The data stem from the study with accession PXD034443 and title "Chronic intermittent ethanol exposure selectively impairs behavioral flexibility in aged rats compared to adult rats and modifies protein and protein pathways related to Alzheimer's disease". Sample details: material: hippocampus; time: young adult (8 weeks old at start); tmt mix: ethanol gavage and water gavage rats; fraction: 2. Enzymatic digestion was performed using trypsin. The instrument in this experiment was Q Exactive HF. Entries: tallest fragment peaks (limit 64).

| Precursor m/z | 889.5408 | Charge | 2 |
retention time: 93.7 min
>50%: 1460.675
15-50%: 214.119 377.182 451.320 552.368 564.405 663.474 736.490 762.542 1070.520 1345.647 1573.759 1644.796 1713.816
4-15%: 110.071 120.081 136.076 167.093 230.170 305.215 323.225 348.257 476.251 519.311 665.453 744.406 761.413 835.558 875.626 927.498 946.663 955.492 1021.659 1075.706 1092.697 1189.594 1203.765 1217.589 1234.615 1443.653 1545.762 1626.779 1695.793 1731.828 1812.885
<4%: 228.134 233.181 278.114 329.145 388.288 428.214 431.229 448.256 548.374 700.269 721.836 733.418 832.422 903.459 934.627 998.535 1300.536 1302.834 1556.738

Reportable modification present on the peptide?
Yes - a TMTpro tag on K13.

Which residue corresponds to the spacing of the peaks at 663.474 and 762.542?
Observed difference: 99.068. Matching residue: valine (V). Residue mass: 99.068.

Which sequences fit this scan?
VNYVVQEAIVVIK[TMTpro]
Est. probability: 0.99
Alternative assignments: nothing close

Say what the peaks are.
y1+ at 451.320, y2+ at 564.405, y3+ at 663.474, y4+ at 762.542, y5+ at 875.626, y6+ at 946.663, y7+ at 1075.706, y8+ at 1203.765, y9+ at 1302.834, b2+ at 214.119, b3+ at 377.182, b4+ at 476.251, b7+ at 832.422, b8+ at 903.459, b9-H2O+ at 998.535, a4+ at 448.256, internal-QEA at 329.145, internal-VQEA at 428.214, imm(Y) at 136.076, whole tag at 305.215

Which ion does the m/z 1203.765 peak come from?
That's y8+ at m/z 1203.765, in other words the last 8 residues (QEAIVVIK), charge 1+.